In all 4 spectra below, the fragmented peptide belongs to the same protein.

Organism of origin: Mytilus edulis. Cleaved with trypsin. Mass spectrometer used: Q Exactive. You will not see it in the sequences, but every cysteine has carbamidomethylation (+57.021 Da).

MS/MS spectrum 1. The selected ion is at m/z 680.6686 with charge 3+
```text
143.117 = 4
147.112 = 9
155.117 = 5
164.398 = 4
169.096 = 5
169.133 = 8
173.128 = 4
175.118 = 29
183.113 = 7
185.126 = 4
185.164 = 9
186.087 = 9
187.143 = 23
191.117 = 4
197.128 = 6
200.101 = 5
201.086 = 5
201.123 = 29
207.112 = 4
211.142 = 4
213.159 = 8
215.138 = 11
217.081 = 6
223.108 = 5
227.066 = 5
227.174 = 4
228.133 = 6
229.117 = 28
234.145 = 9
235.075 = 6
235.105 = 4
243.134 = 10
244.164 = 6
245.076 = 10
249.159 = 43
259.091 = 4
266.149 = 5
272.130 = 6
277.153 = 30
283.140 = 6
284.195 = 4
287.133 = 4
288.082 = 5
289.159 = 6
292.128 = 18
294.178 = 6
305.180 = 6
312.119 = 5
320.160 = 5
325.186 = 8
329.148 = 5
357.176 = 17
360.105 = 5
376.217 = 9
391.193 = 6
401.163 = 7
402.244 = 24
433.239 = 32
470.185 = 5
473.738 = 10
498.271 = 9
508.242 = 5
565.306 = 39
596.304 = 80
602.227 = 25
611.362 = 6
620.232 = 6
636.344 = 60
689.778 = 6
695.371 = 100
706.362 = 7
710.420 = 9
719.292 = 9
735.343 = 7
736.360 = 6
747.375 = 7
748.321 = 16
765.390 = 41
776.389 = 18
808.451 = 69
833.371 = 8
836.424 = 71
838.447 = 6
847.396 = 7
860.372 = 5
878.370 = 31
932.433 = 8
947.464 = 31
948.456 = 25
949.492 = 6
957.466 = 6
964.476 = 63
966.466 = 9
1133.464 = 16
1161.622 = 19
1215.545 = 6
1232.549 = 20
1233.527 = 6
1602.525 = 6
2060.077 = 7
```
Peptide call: LDGDLSM[Oxidation]VGDNVIVYGAASK
Match probability: 99%
Assigned peaks: 147.112 = y1+ | 200.101 = int. GAA | 201.123 = a2+ | 229.117 = b2+ | 234.145 = y2+ | 287.133 = int. GAAS | 288.082 = int. DGD | 292.128 = int. YGA | 305.180 = y3+ | 320.160 = int. VYG | 376.217 = y4+ | 391.193 = int. VYGA | 401.163 = b4+ | 433.239 = y5+ | 596.304 = y6+ | 695.371 = y7+ | 748.321 = b7+ | 808.451 = y8+ | 847.396 = b8+ | 1133.464 = b11+ | 1232.549 = b12+

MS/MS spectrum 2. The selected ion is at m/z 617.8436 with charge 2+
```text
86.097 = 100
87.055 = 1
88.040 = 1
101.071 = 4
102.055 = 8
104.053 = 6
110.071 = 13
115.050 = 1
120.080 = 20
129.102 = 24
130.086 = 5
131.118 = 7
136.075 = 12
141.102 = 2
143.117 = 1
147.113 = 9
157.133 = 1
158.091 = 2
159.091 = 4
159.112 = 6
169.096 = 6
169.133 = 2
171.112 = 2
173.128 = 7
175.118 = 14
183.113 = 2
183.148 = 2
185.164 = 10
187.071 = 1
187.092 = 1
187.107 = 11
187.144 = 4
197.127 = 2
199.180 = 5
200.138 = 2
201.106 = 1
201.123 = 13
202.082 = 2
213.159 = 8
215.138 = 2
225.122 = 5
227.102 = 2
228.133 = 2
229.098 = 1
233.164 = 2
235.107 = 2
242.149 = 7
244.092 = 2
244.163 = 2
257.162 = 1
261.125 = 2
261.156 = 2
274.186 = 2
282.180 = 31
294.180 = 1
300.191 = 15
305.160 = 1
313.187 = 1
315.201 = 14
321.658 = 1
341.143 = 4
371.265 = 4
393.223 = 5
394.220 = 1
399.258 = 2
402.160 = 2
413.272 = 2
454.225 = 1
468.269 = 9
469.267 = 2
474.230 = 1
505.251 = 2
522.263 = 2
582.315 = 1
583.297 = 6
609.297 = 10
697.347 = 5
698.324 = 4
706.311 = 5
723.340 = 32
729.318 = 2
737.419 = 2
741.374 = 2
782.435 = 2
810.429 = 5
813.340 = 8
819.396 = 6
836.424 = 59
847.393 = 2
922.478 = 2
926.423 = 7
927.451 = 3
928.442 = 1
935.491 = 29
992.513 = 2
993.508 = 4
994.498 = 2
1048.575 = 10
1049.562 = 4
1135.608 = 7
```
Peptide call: VSLVLNSEAFR
Match probability: 99%
Assigned peaks: 86.097 = imm. L/I | 87.055 = imm. N | 102.055 = imm. E | 120.080 = imm. F | 158.091 = y1-NH3+ | 159.112 = a2+ | 169.096 = b2-H2O+ | 173.128 = int. SL-CO | 175.118 = y1+ | 183.113 = int. SL-H2O | 185.164 = int. LV-CO | 187.107 = b2+ | 200.138 = int. LN-CO | 201.123 = int. SL | 202.082 = int. NS | 213.159 = int. LV | 228.133 = int. LN | 282.180 = b3-H2O+ | 300.191 = b3+ | 305.160 = y2-NH3+ | 371.265 = a4+ | 393.223 = y3+ | 399.258 = b4+ | 402.160 = int. NSEA | 413.272 = int. SLVL | 522.263 = y4+ | 609.297 = y5+ | 706.311 = y6-NH3+ | 723.340 = y6+ | 819.396 = y7-NH3+ | 836.424 = y7+ | 935.491 = y8+ | 1048.575 = y9+ | 1135.608 = y10+

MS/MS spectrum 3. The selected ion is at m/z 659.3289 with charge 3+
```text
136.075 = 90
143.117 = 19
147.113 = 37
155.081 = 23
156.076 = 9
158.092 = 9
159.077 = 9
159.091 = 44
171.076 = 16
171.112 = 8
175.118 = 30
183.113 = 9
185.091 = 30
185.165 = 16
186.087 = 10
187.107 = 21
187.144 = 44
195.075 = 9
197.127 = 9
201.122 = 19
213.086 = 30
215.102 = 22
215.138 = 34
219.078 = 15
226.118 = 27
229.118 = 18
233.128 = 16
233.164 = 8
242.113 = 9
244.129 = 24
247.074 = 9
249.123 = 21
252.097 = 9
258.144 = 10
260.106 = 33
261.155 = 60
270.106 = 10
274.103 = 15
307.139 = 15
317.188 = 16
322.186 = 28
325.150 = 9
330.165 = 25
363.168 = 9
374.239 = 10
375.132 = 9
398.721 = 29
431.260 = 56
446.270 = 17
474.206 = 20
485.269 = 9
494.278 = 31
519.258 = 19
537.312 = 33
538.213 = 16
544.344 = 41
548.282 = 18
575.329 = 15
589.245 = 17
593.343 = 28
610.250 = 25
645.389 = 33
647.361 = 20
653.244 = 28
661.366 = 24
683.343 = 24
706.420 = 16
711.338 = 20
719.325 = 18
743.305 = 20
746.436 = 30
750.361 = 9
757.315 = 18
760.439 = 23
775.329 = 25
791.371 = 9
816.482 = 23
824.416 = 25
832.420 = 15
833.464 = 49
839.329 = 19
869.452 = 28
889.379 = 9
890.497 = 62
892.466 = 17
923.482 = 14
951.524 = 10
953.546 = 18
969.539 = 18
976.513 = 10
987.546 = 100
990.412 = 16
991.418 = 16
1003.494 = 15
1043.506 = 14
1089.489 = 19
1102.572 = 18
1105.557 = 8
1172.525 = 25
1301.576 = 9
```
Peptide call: VDMQGETIDPGSTTLGINK
Match probability: 99%
Assigned peaks: 147.113 = y1+ | 187.107 = a2+ | 215.102 = b2+ | 242.113 = int. PGS | 244.129 = y2-NH3+ | 261.155 = y2+ | 270.106 = int. DPG | 330.165 = int. TID | 374.239 = y3+ | 375.132 = int. DMQ | 431.260 = y4+ | 474.206 = b4+ | 485.269 = y10-H2O++ | 494.278 = y10++ | 544.344 = y5+ | 645.389 = y6+ | 743.305 = b7-H2O+ | 746.436 = y7+ | 833.464 = y8+ | 890.497 = y9+ | 969.539 = y10-H2O+ | 987.546 = y10+ | 1102.572 = y11+

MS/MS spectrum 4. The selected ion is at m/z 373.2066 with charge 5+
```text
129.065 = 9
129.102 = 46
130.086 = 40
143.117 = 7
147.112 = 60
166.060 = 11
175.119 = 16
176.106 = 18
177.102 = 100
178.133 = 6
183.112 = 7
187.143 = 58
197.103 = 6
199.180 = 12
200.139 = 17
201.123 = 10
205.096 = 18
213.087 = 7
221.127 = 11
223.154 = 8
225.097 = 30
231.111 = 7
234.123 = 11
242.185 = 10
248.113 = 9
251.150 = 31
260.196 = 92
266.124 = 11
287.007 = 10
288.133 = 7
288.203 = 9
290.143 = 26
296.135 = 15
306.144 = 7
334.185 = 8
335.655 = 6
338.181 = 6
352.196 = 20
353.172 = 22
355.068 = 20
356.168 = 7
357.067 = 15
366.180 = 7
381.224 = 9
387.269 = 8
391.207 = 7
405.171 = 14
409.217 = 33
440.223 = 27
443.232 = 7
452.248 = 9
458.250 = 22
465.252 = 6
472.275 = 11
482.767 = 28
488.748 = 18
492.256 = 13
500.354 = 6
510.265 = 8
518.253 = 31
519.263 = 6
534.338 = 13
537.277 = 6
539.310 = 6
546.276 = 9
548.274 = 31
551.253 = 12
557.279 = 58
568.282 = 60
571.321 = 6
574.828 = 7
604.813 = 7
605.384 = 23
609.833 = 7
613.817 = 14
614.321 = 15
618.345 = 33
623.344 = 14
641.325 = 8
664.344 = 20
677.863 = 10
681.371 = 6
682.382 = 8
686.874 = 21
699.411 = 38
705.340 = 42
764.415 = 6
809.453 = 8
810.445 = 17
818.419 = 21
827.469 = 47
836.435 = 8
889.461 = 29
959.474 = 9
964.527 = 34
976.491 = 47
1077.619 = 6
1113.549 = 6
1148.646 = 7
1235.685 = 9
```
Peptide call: AGFTLHSAIHQARPDIK
Match probability: 99%
Assigned peaks: 129.065 = b2+ | 129.102 = y1-H2O+ | 130.086 = y1-NH3+ | 147.112 = y1+ | 242.185 = y2-H2O+ | 260.196 = y2+ | 288.133 = int. GFT-H2O | 296.135 = int. HSA | 306.144 = int. GFT | 334.185 = int. TLH-H2O | 338.181 = int. LHS | 352.196 = int. TLH | 409.217 = int. LHSA | 440.223 = int. ARPD | 458.250 = y12+++ | 472.275 = y4+ | 482.767 = y8++ | 539.310 = y9++ | 574.828 = y10++ | 609.833 = y11-NH3++ | 618.345 = y11++ | 677.863 = y12-H2O++ | 682.382 = y6-NH3+ | 686.874 = y12++ | 699.411 = y6+ | 809.453 = y7-H2O+ | 810.445 = y7-NH3+ | 827.469 = y7+ | 964.527 = y8+ | 1077.619 = y9+ | 1148.646 = y10+ | 1235.685 = y11+

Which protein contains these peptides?
ADD (MEDL_12448, A0A8S3QPR8).

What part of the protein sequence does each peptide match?
VSLVLNSEAFR (50-60), VDMQGETIDPGSTTLGINK (186-204), AGFTLHSAIHQARPDIK (205-221), LDGDLSMVGDNVIVYGAASK (530-549).

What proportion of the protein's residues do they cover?
The protein has 744 residues and they cover 67 of them (9%).